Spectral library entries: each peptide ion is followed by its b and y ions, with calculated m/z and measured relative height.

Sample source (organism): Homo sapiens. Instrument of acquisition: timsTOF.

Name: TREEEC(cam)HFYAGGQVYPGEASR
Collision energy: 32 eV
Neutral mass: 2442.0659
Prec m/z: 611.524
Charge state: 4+
308.656 | 0.14 = y6++
333.188 | 0.07 = y3
390.188 | 0.14 = y7++
462.231 | 0.04 = y4
471.690 | 0.12 = b7++
516.241 | 0.06 = b4
519.252 | 0.29 = y5
545.225 | 0.19 = b8++
616.305 | 1.00 = y6
626.756 | 0.16 = b9++
645.284 | 0.08 = b5
662.275 | 0.13 = b10++
690.786 | 0.04 = b11++
719.296 | 0.11 = b12++
779.368 | 0.14 = y7
783.326 | 0.13 = b13++
805.315 | 0.09 = b6
819.887 | 0.05 = y15++
832.860 | 0.10 = b14++
878.437 | 0.04 = y8
914.391 | 0.09 = b15++
942.373 | 0.07 = b7
1063.517 | 0.08 = y10
1089.442 | 0.03 = b8
1091.468 | 0.05 = b19++
1252.505 | 0.03 = b9
1323.542 | 0.03 = b10
1380.564 | 0.05 = b11
1437.585 | 0.03 = b12
1664.712 | 0.03 = b14

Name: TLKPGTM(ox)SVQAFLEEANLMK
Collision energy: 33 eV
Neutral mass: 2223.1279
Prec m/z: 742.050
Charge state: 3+
343.234 | 0.41 = b3
391.237 | 0.35 = y3
417.705 | 0.75 = y7++
466.250 | 0.62 = b9++
474.247 | 0.37 = y8++
505.280 | 0.35 = y4
530.279 | 0.44 = b10++
565.797 | 0.47 = b11++
576.317 | 0.49 = y5
583.300 | 0.90 = y10++
639.332 | 0.28 = b12++
695.874 | 0.48 = b13++
705.360 | 0.39 = y6
832.423 | 0.34 = b8
834.403 | 0.63 = y7
864.421 | 0.54 = y15++
931.492 | 0.29 = b9
941.458 | 0.87 = y17++
947.487 | 0.19 = y8
1005.505 | 1.00 = y18++
1039.518 | 0.15 = b19++
1094.555 | 0.57 = y9
1165.592 | 0.33 = y10
1277.656 | 0.26 = b12
1293.651 | 0.28 = y11

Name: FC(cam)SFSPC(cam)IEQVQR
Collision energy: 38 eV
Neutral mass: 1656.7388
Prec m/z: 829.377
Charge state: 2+
303.178 | 1.00 = y2
308.106 | 0.80 = b2
395.138 | 0.81 = b3
402.246 | 0.22 = y3
530.305 | 0.82 = y4
542.207 | 0.68 = b4
629.239 | 0.54 = b5
659.347 | 0.43 = y5
772.431 | 0.26 = y6
886.322 | 0.23 = b7
932.462 | 0.86 = y7
1029.515 | 0.55 = y8
1116.547 | 0.78 = y9
1263.615 | 0.34 = y10
1350.647 | 0.30 = y11

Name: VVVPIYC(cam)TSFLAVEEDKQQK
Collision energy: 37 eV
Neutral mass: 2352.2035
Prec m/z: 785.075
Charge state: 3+
199.144 | 0.28 = b2
275.171 | 0.38 = y2
298.213 | 0.48 = b3
388.201 | 0.27 = y6++
395.265 | 0.21 = b4
403.230 | 0.26 = y3
452.722 | 0.29 = y7++
508.349 | 0.25 = b5
531.325 | 0.24 = y4
537.775 | 0.54 = y9++
594.317 | 0.19 = y10++
646.352 | 0.15 = y5
667.851 | 0.08 = y11++
671.413 | 0.20 = b6
711.367 | 0.59 = y12++
761.891 | 0.38 = y13++
775.394 | 0.42 = y6
831.443 | 0.21 = b7
841.906 | 0.22 = y14++
904.437 | 0.41 = y7
923.438 | 0.42 = y15++
932.491 | 0.14 = b8
979.980 | 0.23 = y16++
1003.505 | 0.55 = y8
1019.523 | 0.19 = b9
1028.506 | 1.00 = y17++
1074.543 | 0.51 = y9
1078.041 | 0.61 = y18++
1187.627 | 0.25 = y10
1334.695 | 0.23 = y11
1421.727 | 0.22 = y12

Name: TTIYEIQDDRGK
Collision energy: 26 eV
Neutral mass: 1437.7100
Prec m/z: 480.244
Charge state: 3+
359.678 | 0.39 = y6++
416.220 | 0.23 = y7++
475.262 | 0.46 = y4
479.250 | 0.25 = b4
480.741 | 0.11 = y8++
562.273 | 1.00 = y9++
590.289 | 0.39 = y5
608.293 | 0.08 = b5
618.815 | 0.30 = y10++
669.338 | 0.18 = y11++
718.348 | 0.26 = y6
831.432 | 0.21 = y7
960.474 | 0.27 = y8
1123.538 | 0.10 = y9

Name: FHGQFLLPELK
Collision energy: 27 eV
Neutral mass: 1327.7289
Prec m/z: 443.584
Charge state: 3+
260.197 | 0.65 = y2
285.135 | 0.58 = b2
342.156 | 0.33 = b3
389.239 | 0.20 = y3
470.215 | 0.51 = b4
486.292 | 0.65 = y4
599.376 | 0.40 = y5
617.283 | 1.00 = b5
712.460 | 0.21 = y6
730.367 | 0.81 = b6
843.451 | 0.24 = b7

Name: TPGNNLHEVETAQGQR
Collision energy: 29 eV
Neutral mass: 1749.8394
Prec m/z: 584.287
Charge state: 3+
360.199 | 0.28 = y3
367.683 | 0.74 = b7++
395.196 | 0.55 = y7++
432.204 | 0.92 = b8++
444.730 | 0.54 = y8++
481.738 | 0.57 = b9++
488.258 | 0.67 = y4
509.252 | 0.45 = y9++
546.259 | 0.92 = b10++
559.295 | 0.94 = y5
577.781 | 0.53 = y10++
597.299 | 0.36 = b6
632.302 | 0.42 = b12++
634.323 | 0.47 = y11++
660.342 | 0.77 = y6
691.345 | 0.62 = y12++
734.358 | 0.39 = b7
748.366 | 0.36 = y13++
776.877 | 1.00 = y14++
789.385 | 0.41 = y7
825.403 | 0.61 = y15++
863.401 | 0.21 = b8
888.453 | 0.41 = y8
962.469 | 0.37 = b9
1017.496 | 0.45 = y9
1154.555 | 0.18 = y10
1267.639 | 0.21 = y11

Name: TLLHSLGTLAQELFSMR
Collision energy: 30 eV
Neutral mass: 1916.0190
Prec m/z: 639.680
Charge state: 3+
327.176 | 1.00 = y5++
393.191 | 0.23 = y3
504.298 | 0.74 = b10++
540.260 | 0.49 = y4
568.327 | 0.76 = b11++
653.344 | 0.55 = y5
665.398 | 0.53 = b6
722.420 | 0.91 = b7
782.387 | 0.51 = y6
823.467 | 0.58 = b8
910.445 | 0.40 = y7
936.551 | 0.22 = b9
981.482 | 0.48 = y8
1007.588 | 0.49 = b10
1252.635 | 0.31 = y11

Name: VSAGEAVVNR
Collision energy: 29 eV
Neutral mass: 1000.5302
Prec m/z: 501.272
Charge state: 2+
289.162 | 0.15 = y2
315.166 | 0.15 = b4
388.230 | 0.53 = y3
444.209 | 0.07 = b5
487.299 | 0.62 = y4
515.246 | 0.13 = b6
558.336 | 0.67 = y5
687.378 | 0.33 = y6
744.400 | 0.94 = y7
815.437 | 0.83 = y8
902.469 | 1.00 = y9

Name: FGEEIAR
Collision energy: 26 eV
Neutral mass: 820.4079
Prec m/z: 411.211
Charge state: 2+
246.156 | 0.15 = y2
334.140 | 0.26 = b3
359.240 | 0.32 = y3
463.182 | 0.42 = b4
488.283 | 0.28 = y4
617.325 | 0.19 = y5
647.304 | 0.14 = b6
674.347 | 1.00 = y6

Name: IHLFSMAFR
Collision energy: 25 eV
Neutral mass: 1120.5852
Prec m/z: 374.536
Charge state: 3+
251.150 | 0.32 = b2
322.187 | 0.67 = y2
364.234 | 0.76 = b3
393.224 | 1.00 = y3
511.303 | 0.52 = b4
524.265 | 0.90 = y4
598.335 | 0.47 = b5
611.297 | 0.88 = y5
729.375 | 0.30 = b6
871.449 | 0.37 = y7

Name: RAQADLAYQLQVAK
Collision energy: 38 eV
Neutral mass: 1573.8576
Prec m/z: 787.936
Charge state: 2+
317.218 | 0.44 = y3
445.277 | 0.84 = y4
542.268 | 0.59 = b5
558.361 | 0.43 = y5
655.352 | 0.38 = b6
686.420 | 0.34 = y6
726.389 | 1.00 = b7
849.483 | 0.31 = y7
889.453 | 0.36 = b8
1017.511 | 0.37 = b9
1033.604 | 0.61 = y9
1130.595 | 0.38 = b10
1258.654 | 0.20 = b11
1357.722 | 0.27 = b12
1428.759 | 0.52 = b13

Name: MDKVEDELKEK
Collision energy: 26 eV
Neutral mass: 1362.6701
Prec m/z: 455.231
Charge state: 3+
259.171 | 0.41 = y4++
276.155 | 0.23 = y2
302.144 | 0.34 = b5++
323.692 | 0.19 = y5++
375.170 | 0.18 = b3
381.206 | 0.42 = y6++
404.250 | 0.19 = y3
424.179 | 0.30 = b7++
445.727 | 0.43 = y7++
474.238 | 0.20 = b4
517.334 | 0.26 = y4
559.309 | 0.49 = y9++
603.281 | 0.48 = b5
609.290 | 0.34 = b10++
616.822 | 1.00 = y10++
646.377 | 0.16 = y5
718.308 | 0.24 = b6
761.404 | 0.16 = y6
847.350 | 0.33 = b7
890.447 | 0.25 = y7
960.434 | 0.07 = b8
989.515 | 0.39 = y8